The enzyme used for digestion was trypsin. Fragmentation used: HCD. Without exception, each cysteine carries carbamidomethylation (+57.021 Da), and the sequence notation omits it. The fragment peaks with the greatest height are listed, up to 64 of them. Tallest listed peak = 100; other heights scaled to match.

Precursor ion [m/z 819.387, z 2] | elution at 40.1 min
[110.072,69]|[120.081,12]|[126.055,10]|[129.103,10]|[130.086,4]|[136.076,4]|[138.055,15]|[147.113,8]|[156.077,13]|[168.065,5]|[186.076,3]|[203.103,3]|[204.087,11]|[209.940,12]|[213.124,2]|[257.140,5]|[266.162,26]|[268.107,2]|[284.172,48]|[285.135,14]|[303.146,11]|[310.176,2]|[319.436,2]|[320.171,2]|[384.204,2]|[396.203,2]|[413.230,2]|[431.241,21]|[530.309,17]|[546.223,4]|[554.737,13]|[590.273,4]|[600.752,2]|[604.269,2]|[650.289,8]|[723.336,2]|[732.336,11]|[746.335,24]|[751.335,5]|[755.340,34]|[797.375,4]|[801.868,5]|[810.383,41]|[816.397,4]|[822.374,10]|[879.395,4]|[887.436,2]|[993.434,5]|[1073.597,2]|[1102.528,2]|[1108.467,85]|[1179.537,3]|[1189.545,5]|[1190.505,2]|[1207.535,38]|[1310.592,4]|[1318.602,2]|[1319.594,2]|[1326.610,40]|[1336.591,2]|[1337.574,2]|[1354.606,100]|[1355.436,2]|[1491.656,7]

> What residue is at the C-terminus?
Lysine (K).

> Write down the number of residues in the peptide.
It contains 14 residues.

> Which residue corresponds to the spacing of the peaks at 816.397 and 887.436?
Spacing 71.039 -> alanine (A), residue mass 71.037.

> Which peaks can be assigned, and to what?
147.113,y1
284.172,y2
431.241,y3
530.309,y4
816.397,y7
887.436,y8
1102.528,y10
1318.602,y12
320.171,b2
650.289,b5
751.335,b6
822.374,b7
879.395,b8
993.434,b9
1108.467,b10
554.737,b10++
1207.535,b11
604.269,b11++
1354.606,b12
1491.656,b13
746.335,b13++
129.103,y1-H2O
130.086,y1-NH3
266.162,y2-H2O
413.230,y3-H2O
303.146,b2-NH3
546.223,b10-NH3++
1190.505,b11-NH3
1336.591,b12-H2O
1337.574,b12-NH3
1179.537,a11
1326.610,a12
810.383,parent-H2O++
257.140,internal FH-CO
285.135,internal FH
384.204,internal VFH
110.072,immonium H
120.081,immonium F
136.076,immonium Y
1319.594,y12 iso1

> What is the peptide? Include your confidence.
{"YRESNTAGNDVFHK": "99%"}

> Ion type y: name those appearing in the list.
y1, y2, y3, y4, y7, y8, y10 and y12.

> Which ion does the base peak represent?
The signal at m/z 1354.606 is annotated b12: the first 12 residues (YRESNTAGNDVF), charge 1+.

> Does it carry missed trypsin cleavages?
Cleavage was missed after R2, for a total of 1.